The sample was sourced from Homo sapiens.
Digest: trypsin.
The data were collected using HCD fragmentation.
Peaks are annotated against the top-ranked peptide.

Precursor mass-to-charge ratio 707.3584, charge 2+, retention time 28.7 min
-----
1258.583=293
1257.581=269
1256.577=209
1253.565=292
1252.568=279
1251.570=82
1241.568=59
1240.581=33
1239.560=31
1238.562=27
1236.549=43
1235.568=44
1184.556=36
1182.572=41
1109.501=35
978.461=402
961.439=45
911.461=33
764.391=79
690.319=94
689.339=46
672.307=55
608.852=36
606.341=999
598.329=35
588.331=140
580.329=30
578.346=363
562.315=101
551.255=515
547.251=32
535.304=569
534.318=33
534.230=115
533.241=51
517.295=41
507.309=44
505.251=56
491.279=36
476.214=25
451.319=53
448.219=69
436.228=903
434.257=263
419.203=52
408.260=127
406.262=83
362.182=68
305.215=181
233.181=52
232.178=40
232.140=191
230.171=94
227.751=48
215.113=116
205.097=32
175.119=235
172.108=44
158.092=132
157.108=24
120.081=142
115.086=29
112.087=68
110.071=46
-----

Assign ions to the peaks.
y1	175.119
y2	232.140
y10	978.461
b5	764.391
b6	911.461
b9	1182.572
y1-H2O	157.108
y1-NH3	158.092
y2-NH3	215.113
y7-H2O	689.339
y7-NH3	690.319
y10-NH3	961.439
a1	408.260
immonium R-NH3	112.087
immonium F	120.081
intact tag	305.215

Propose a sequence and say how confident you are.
{"[+304.2071]-MPSSGFAAEGR": "confident, 99%"}